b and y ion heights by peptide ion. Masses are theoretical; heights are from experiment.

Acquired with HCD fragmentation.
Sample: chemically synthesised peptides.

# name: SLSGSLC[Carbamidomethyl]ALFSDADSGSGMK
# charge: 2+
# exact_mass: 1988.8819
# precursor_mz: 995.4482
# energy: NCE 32
m/z & Int. [%] & assignment \\
147.11 & 7 & y1 \\
201.12 & 25 & b2 \\
278.15 & 5 & y2 \\
288.16 & 6 & b3 \\
335.17 & 11 & y3 \\
422.21 & 12 & y4 \\
432.21 & 12 & b5 \\
479.23 & 23 & y5 \\
545.29 & 7 & b6 \\
566.26 & 56 & y6 \\
681.29 & 25 & y7 \\
705.32 & 3 & b7 \\
723.31 & 2 & y14(2+) \\
752.32 & 36 & y8 \\
776.36 & 3 & b8 \\
867.35 & 27 & y9 \\
889.44 & 3 & b9 \\
954.38 & 75 & y10 \\
1036.51 & 2 & b10 \\
1101.45 & 100 & y11 \\
1214.54 & 50 & y12 \\
1285.57 & 42 & y13 \\
1445.60 & 41 & y14 \\
1558.69 & 10 & y15 \\
1645.72 & 4 & y16 \\
1702.74 & 3 & y17 \\
1789.77 & 3 & y18 \\
//

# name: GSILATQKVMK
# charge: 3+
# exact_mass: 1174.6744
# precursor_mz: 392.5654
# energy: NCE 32
m/z & Int. [%] & assignment \\
145.06 & 48 & b2 \\
147.11 & 100 & y1 \\
253.16 & 3 & y4(2+) \\
258.14 & 7 & b3 \\
278.15 & 48 & y2 \\
317.19 & 4 & y5(2+) \\
367.72 & 60 & y6(2+) \\
377.22 & 35 & y3 \\
403.23 & 78 & y7(2+) \\
442.27 & 12 & b5 \\
459.78 & 49 & y8(2+) \\
505.32 & 53 & y4 \\
633.38 & 39 & y5 \\
734.42 & 92 & y6 \\
805.46 & 96 & y7 \\
918.54 & 13 & y8 \\
//

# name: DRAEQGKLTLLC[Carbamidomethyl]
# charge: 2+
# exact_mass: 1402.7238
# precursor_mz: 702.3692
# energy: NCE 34
m/z & Int. [%] & assignment \\
179.05 & 100 & y1 \\
272.14 & 7 & b2 \\
292.13 & 70 & y2 \\
343.17 & 3 & b3 \\
393.20 & 6 & b7(2+) \\
405.22 & 5 & y3 \\
449.74 & 34 & b8(2+) \\
472.22 & 18 & b4 \\
500.26 & 23 & b9(2+) \\
556.81 & 17 & b10(2+) \\
600.27 & 16 & b5 \\
613.35 & 8 & b11(2+) \\
644.86 & 3 & y11(2+) \\
657.30 & 13 & b6 \\
785.39 & 21 & b7 \\
898.47 & 13 & b8 \\
999.52 & 7 & b9 \\
1112.61 & 9 & b10 \\
1225.69 & 3 & b11 \\
//

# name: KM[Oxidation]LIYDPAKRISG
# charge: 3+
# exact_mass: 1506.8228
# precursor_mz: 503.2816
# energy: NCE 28
m/z & Int. [%] & assignment \\
276.14 & 1 & b2 \\
364.72 & 100 & y7(2+) \\
422.24 & 2 & y8(2+) \\
432.26 & 2 & y4 \\
502.31 & 6 & b4 \\
560.35 & 7 & y5 \\
616.85 & 10 & y11(2+) \\
631.39 & 6 & y6 \\
665.37 & 2 & b5 \\
690.37 & 12 & y12(2+) \\
728.44 & 8 & y7 \\
780.40 & 18 & b6 \\
843.47 & 2 & y8 \\
1006.53 & 2 & y9 \\
//

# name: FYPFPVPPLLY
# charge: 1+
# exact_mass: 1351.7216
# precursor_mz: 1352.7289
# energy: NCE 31
m/z & Int. [%] & assignment \\
311.14 & 3 & b2 \\
408.19 & 4 & b3 \\
505.30 & 2 & y4 \\
555.26 & 2 & b4 \\
602.35 & 100 & y5 \\
652.31 & 1 & b5 \\
751.38 & 5 & b6 \\
798.48 & 6 & y7 \\
1042.60 & 4 & y9 \\
1171.66 & 1 & b10 \\
//

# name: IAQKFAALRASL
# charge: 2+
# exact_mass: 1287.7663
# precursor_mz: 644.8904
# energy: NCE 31
m/z & Int. [%] & assignment \\
185.13 & 13 & b2 \\
219.13 & 3 & y2 \\
313.19 & 23 & b3 \\
441.28 & 6 & b4 \\
446.27 & 9 & y4 \\
488.80 & 17 & y9(2+) \\
500.31 & 7 & b9(2+) \\
535.83 & 3 & b10(2+) \\
552.83 & 9 & y10(2+) \\
559.36 & 10 & y5 \\
579.34 & 4 & b11(2+) \\
588.35 & 41 & b5 \\
630.39 & 24 & y6 \\
659.39 & 5 & b6 \\
701.43 & 55 & y7 \\
730.42 & 2 & b7 \\
843.51 & 2 & b8 \\
848.50 & 100 & y8 \\
976.59 & 42 & y9 \\
1104.65 & 12 & y10 \\
1175.69 & 4 & y11 \\
//